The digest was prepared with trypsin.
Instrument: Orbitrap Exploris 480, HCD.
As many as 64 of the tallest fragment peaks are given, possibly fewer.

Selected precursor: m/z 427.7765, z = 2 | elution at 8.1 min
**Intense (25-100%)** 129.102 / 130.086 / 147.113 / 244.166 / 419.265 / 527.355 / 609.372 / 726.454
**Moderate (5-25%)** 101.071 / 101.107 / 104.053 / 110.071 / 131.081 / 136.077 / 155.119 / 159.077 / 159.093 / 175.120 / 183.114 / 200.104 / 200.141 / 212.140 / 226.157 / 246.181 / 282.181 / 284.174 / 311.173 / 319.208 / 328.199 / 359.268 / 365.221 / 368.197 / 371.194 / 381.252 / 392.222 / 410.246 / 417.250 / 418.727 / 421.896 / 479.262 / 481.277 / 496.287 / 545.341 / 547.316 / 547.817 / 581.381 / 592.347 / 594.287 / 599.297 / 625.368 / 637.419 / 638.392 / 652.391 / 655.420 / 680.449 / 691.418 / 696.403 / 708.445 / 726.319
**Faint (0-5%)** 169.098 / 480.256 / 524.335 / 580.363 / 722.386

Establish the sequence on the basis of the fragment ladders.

Precursor at m/z 427.7765 and 2+, hence neutral mass 853.538 Da.

y series from the C-terminal end, starting value H2O + H+ (19.018):
y1 147.113: +128.095 = K
y2 246.181: +99.068 = V
y3 359.268: +113.087 = L/I
y5 527.355: +168.087 = possibly A + P (order not shown)
y6 655.420: +128.065 = Q
y7 726.454: +71.034 = A
MH+ exceeds the last y ion by 128.09, corresponding to K

b ladder, starting at 1.007 for a proton, read from the N-terminus:
b2 200.141: +199.134 = possibly A + K (order not shown)
b3 328.199: +128.058 = Q
b5 496.287: +168.088 = possibly A + P (order not shown)
b6 609.372: +113.085 = L/I
b7 708.445: +99.073 = V
Gap from the last b ion to MH+ - H2O: 128.09 = K

What the steps support is KAQ[168.088 Da]LVK; they leave the rest open. Any L could be I.

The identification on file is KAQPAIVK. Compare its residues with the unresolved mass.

168.088 = PA (calculated 168.090)
Total: 853.539 Da calculated, 853.538 Da from the precursor.

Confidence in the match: 99%
Fragment assignments: y1 147.113, y2 246.181, y3 359.268, y5 527.355, y6 655.420, y7 726.454, b2 200.141, b3 328.199, b5 496.287, b6 609.372, b7 708.445, y1-18 129.102, y1-17 130.086, y6-17 638.392, b2-17 183.114, b3-17 311.173, b5-17 479.262, b6-17 592.347, b7-17 691.418, a1 101.107, a6 581.381, a7 680.449, precursor-17(2+) 419.265, internal-PA 169.098, internal-AQ 200.104, internal-PAI 282.181, internal-AQPA 368.197, internal-PAIV 381.252, imm Q 101.071